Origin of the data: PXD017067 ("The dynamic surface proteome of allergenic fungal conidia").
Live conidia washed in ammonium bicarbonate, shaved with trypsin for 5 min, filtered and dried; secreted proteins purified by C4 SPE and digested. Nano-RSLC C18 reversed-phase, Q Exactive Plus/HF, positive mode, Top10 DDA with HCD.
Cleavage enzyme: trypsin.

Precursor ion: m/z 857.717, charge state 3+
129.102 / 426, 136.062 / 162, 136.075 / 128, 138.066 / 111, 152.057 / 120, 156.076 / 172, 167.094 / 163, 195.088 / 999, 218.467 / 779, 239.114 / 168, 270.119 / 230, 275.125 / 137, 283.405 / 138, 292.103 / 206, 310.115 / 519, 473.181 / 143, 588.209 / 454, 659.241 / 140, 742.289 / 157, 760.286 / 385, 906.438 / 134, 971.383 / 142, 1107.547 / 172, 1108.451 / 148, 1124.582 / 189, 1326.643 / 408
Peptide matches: {"HGDYDATPNHHSDAGLREGGLTHN": "90%"}
Modifications: none
Formula: C106H155N37O39
Theoretical neutral mass: 2570.1283 Da
Bonds covered: 11 of 23
Specificity: one end was not made by the enzyme
Stretches of unproven order: H1-G2, P8-N9, S12-D13, A14-T22, H23-N24
Marked peaks:
129.102 / 426 "unknown", 136.062 / 162 "unknown", 136.075 / 128 "imm. Y", 138.066 / 111 "unknown", 152.057 / 120 "unknown", 156.076 / 172 "unknown", 167.094 / 163 "a_2", 195.088 / 999 "b_2", 218.467 / 779 "unknown", 239.114 / 168 "int TH", 270.119 / 230 "y_2", 275.125 / 137 "int HH", 283.405 / 138 "unknown", 292.103 / 206 "b_3-H2O", 310.115 / 519 "b_3", 473.181 / 143 "b_4", 588.209 / 454 "b_5", 659.241 / 140 "b_6", 742.289 / 157 "b_7-H2O", 760.286 / 385 "b_7", 906.438 / 134 "y_17^2", 971.383 / 142 "b_9", 1107.547 / 172 "y_11-NH3", 1108.451 / 148 "b_10", 1124.582 / 189 "y_11", 1326.643 / 408 "y_13"